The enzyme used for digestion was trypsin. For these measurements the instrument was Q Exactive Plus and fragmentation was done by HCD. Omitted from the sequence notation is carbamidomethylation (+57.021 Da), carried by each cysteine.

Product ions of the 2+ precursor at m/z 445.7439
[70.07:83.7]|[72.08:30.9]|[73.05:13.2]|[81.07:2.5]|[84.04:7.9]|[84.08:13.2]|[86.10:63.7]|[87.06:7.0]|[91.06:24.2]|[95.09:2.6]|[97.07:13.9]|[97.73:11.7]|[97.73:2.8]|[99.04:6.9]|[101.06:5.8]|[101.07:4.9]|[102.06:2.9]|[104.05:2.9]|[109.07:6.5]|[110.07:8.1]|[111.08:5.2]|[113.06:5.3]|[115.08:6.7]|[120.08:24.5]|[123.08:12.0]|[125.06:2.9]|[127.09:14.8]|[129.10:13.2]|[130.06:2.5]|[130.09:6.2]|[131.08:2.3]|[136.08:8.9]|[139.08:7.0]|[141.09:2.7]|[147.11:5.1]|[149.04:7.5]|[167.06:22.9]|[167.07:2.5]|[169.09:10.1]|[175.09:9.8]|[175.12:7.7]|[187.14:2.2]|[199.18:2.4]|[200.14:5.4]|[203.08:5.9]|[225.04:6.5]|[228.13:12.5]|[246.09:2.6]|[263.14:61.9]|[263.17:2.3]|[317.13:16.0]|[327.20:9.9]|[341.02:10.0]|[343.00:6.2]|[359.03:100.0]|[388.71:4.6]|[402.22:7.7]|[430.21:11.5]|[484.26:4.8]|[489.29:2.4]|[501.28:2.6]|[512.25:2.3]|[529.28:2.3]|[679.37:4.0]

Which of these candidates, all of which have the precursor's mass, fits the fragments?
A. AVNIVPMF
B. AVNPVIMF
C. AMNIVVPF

Answer: C

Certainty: very likely, 95%
Peak labels:
263.14 y2
203.08 b2
317.13 b3
430.21 b4
529.28 b5
512.25 b5-NH3
175.09 a2
402.22 a4
501.28 a5
200.14 int. NI-CO
228.13 int. NI
246.09 int. MN
327.20 int. NIV
70.07 Imm-P
72.08 Imm-V
86.10 Imm-L/I
87.06 Imm-N
104.05 Imm-M
120.08 Imm-F